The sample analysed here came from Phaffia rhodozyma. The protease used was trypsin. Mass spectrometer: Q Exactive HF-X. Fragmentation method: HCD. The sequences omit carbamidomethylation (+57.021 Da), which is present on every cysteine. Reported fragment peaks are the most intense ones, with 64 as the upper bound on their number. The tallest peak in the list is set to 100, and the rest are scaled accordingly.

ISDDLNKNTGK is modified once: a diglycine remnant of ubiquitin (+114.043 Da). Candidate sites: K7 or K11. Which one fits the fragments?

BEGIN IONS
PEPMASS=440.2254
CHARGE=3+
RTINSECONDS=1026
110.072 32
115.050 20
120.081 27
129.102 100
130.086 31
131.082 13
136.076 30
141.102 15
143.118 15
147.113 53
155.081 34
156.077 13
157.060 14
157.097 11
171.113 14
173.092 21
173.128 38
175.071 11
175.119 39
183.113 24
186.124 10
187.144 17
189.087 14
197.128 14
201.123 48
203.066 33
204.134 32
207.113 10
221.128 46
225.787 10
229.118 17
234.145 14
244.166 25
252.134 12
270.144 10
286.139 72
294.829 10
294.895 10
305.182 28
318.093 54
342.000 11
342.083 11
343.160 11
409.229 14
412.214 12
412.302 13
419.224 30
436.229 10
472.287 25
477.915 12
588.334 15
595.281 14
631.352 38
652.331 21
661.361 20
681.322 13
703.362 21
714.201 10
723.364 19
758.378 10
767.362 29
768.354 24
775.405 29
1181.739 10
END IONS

Site: K7. Peptide: ISDDLNK[GG]NTGK. y1 at 147.113, y2 at 204.134 and y3 at 305.182 can be explained by K7 but not by K11.

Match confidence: 99%
Ion assignments:
147.11 y1
204.13 y2
305.18 y3
419.22 y4
661.36 y5
775.41 y6
201.12 b2
129.10 y1-H2O
130.09 y1-NH3
186.12 y2-H2O
758.38 y6-NH3
183.11 b2-H2O
173.13 a2
318.09 int. SDD
343.16 int. DLN